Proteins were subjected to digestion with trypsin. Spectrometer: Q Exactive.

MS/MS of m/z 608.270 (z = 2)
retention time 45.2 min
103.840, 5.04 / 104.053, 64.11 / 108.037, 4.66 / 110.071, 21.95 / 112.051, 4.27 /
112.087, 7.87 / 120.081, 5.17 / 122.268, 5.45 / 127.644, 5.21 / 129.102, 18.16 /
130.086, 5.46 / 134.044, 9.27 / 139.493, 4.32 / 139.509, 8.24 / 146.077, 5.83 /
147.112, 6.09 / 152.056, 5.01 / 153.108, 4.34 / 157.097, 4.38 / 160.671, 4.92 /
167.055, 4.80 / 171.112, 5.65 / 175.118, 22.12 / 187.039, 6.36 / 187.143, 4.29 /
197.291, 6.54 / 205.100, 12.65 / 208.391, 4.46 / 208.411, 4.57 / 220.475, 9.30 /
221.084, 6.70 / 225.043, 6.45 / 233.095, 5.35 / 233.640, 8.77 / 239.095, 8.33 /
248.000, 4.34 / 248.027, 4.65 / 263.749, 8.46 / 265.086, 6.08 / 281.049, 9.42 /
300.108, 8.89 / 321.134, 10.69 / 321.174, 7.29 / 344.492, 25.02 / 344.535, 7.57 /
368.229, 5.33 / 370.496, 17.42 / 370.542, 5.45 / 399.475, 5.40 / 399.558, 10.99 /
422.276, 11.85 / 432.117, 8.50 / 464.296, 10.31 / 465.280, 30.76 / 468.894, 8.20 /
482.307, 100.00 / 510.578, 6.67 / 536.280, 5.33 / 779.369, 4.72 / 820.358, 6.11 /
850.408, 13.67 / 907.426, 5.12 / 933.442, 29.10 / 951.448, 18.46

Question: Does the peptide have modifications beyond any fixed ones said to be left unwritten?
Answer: No reportable modification.

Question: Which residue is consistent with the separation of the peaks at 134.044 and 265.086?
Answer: The match is methionine (M): gap 131.042, residue mass 131.040.

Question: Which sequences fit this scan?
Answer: IGEVHDGAATMD
Estimated probability: 0.99

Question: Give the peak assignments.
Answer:
104.053 → immonium M
110.071 → immonium H
134.044 → y1
171.112 → b2
265.086 → y2
536.280 → b5
779.369 → b8
850.408 → b9
933.442 → b10-18
951.448 → b10

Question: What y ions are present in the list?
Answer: y1 and y2.